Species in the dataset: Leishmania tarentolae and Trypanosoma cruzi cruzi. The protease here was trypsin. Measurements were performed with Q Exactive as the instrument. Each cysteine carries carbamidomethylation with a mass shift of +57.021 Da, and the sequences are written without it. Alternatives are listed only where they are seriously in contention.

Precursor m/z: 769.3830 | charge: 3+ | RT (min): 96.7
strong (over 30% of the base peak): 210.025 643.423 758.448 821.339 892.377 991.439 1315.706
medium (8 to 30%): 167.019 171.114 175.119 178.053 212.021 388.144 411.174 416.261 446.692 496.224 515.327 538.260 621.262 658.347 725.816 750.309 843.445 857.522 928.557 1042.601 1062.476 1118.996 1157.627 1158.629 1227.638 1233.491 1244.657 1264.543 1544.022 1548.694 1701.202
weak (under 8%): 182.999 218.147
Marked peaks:
175.12 → y(1) +R
416.26 → y(3) +QL
515.33 → y(4) +V
643.42 → y(5) +K
758.45 → y(6) +D
857.52 → y(7) +V
928.56 → y(8) +A
1042.60 → y(9) +N
1157.63 → y(10) +D
1244.66 → y(11) +S
1315.71 → y(12) +A
658.35 → y(12) 2+
843.45 → y(16) 2+
621.26 → b(5)
750.31 → b(6) +E
821.34 → b(7) +A
411.17 → b(7) 2+
892.38 → b(8) +A
446.69 → b(8) 2+
991.44 → b(9) +V
496.22 → b(9) 2+
1062.48 → b(10) +A
1264.54 → b(12) +SD
1548.69 → b(15) +NAV
1227.64 → y(11)-NH3
171.11 → internal AV
388.14 → internal ASDN
1158.63 → y(10) isotope
Match: RDYADEAAVASDNAVDKVQLR, confident
Elemental formula: C96H156N30O36
Monoisotopic mass: 2305.1299 Da
Precursor error: -1.2 ppm
Intensity explained: 73%
Cleavages seen: 15 of 20
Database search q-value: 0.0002
Neutral mass: 2305.127 Da
Residues whose order the peaks leave open: R1-D5, Q19-L20